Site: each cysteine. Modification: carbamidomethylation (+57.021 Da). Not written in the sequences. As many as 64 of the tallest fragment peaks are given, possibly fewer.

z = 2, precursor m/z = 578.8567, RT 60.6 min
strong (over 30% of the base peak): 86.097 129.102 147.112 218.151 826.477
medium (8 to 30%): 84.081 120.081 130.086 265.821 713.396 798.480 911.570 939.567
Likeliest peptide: RLDGVATILAK
Confidence in the match: high
Not ruled out: none found
Theoretical neutral mass: 1155.6976 Da
Mass error: +1.1 ppm
Matched intensity: 95%
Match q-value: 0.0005
Measured neutral mass: 1155.699 Da
Assignments:
147.112 y1
218.151 y2
713.396 b7
826.477 b8
939.567 b9
129.102 y1-H2O
130.086 y1-NH3
798.480 a8
911.570 a9
84.081 immonium K-NH3
86.097 immonium L/I

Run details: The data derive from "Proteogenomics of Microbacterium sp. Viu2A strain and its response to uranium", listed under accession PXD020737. The origin of the sample is Microbacterium sp. Digestion enzyme: trypsin. Instrument: Q Exactive HF.